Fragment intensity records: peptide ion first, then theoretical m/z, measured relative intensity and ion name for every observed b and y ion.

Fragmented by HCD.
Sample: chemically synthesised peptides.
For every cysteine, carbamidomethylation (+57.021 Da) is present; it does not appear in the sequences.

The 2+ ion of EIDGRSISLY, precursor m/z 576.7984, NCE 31
> 182.081;999 "y1"
> 910.463;929 "y8"
> 858.432;270 "b8"
> 295.165;220 "y2"
> 971.516;180 "b9"
> 243.134;130 "b2"
> 795.436;120 "y7"
> 771.400;70 "b7"
> 382.197;20 "y3"
> 429.719;20 "b8^2"
> 571.283;20 "b5"
> 658.315;20 "b6"
> 512.277;10 "y9^2"
> 738.414;10 "y6"
> 1023.547;10 "y9"

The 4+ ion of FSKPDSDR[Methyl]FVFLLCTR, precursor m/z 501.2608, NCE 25
> 670.835;999 "b11^2"
> 436.197;899 "y3"
> 549.281;699 "y4"
> 727.377;599 "b12^2"
> 597.301;559 "b10^2"
> 820.417;210 "y13^2"
> 662.365;190 "y5"
> 275.144;130 "y4^2"
> 276.167;120 "y2"
> 547.767;80 "b9^2"
> 618.989;80 "y15^3"
> 218.602;60 "y3^2"
> 714.377;60 "y11^2"
> 783.919;60 "b13^2"
> 398.536;50 "b10^3"
> 589.979;40 "y14^3"
> 175.119;30 "y1"
> 331.686;30 "y5^2"
> 363.203;30 "b3"
> 547.280;30 "y13^3"
> 235.108;20 "b2"
> 365.514;20 "b9^3"
> 447.559;20 "b11^3"
> 809.434;20 "y6"
> 1193.595;10 "b10"

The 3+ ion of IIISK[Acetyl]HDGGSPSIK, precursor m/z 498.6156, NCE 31
> 634.336;999 "y12^2"
> 577.794;500 "y11^2"
> 690.878;250 "y13^2"
> 897.442;210 "y9"
> 760.384;200 "y8"
> 227.175;190 "b2"
> 534.278;190 "y10^2"
> 449.225;170 "y9^2"
> 645.357;120 "y7"
> 147.113;90 "y1"
> 444.282;90 "y4"
> 1154.580;50 "y11"
> 260.197;40 "y2"
> 1067.548;30 "y10"
> 531.314;20 "y5"
> 588.335;20 "y6"
> 347.229;10 "y3"

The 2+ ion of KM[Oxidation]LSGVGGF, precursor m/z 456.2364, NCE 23
> 166.086;999 "y1"
> 746.387;859 "b8"
> 632.344;799 "b6"
> 223.108;490 "y2"
> 689.365;470 "b7"
> 280.129;420 "y3"
> 345.186;120 "b7^2"
> 389.222;90 "b3"
> 533.275;90 "b5"
> 373.697;80 "b8^2"
> 523.251;80 "y6"
> 476.254;60 "b4"
> 436.219;50 "y5"
> 636.335;50 "y7"
> 276.138;40 "b2"
> 316.675;20 "b6^2"
> 379.198;20 "y4"

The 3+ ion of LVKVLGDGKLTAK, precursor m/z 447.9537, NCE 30
> 501.303;999 "y10^2"
> 395.227;629 "y8^2"
> 614.885;500 "y12^2"
> 341.255;380 "b3"
> 213.160;370 "b2"
> 1001.599;220 "y10"
> 451.769;100 "y9^2"
> 565.351;100 "y11^2"
> 309.203;70 "y6^2"
> 789.446;70 "y8"
> 902.531;60 "y9"
> 617.398;40 "y6"
> 147.113;30 "y1"
> 432.282;20 "y4"
> 319.198;10 "y3"